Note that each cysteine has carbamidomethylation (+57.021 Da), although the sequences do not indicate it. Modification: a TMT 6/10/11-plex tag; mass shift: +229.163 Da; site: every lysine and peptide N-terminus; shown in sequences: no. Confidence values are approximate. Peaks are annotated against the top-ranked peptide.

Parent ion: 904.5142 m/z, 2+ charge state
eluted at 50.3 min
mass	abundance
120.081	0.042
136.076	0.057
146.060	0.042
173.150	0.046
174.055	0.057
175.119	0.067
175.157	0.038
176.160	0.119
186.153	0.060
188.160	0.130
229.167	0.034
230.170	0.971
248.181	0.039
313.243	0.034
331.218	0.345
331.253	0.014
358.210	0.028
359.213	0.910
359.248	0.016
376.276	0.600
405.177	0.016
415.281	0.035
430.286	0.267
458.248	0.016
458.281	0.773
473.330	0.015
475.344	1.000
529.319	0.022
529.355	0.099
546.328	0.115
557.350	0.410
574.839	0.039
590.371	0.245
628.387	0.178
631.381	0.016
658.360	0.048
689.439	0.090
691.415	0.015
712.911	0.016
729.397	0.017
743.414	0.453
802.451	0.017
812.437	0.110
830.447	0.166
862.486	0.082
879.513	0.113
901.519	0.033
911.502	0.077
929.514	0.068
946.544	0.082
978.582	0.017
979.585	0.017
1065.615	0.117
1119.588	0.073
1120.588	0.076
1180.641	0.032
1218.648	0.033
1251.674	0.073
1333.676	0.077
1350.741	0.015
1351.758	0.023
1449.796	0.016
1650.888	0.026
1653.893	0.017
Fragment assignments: {"tag ion": 230.17, "a1": 331.22, "b1": 359.21, "y1-NH3": 359.25, "y1": 376.28, "internal-W(kyn)VD": 405.18, "a2": 430.29, "b2": 458.28, "y2": 475.34, "a3": 529.36, "b3": 557.35, "y3": 590.37, "b4": 628.39, "y4": 689.44, "b5": 743.41, "a6": 802.45, "b6-H2O": 812.44, "b6": 830.45, "y5-NH3": 862.49, "y5": 879.51, "a7": 901.52, "b7-H2O": 911.50, "b7": 929.51, "y6": 978.58, "y6 13C": 979.59, "y7": 1065.62, "b8": 1119.59, "b8 13C": 1120.59, "y8": 1180.64, "b9": 1218.65, "y9": 1251.67, "b10": 1333.68, "y10": 1350.74}
Leading candidate: EVVADSVW(kyn)VDVK (strong)
PTMs: oxidation to kynurenine on W8; Formula: C76[13C]8H136N16[15N]2O25; Calculated monoisotopic mass: 1807.0133 Da; Mass error: +0.3 ppm; Share of listed intensity explained: 85%; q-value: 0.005; Neutral mass: 1807.014 Da; Order taken from the database: none

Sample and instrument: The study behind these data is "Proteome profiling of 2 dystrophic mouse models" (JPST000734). The sample originates from Mus musculus. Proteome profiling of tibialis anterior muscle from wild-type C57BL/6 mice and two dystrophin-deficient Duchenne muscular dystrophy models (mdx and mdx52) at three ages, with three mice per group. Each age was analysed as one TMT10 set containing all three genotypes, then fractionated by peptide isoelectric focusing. Recorded for this sample: strain: C57BL/6 background; material: tibialis anterior muscle; health: mixed: healthy and Duchenne muscular dystrophy models; time: 80 weeks of age; multiplexed genotypes: wild type, mdx, mdx52 (3 mice each); fraction: IEF fraction 18. The digestion used trypsin. Which instrument and fragmentation? Q Exactive and HCD.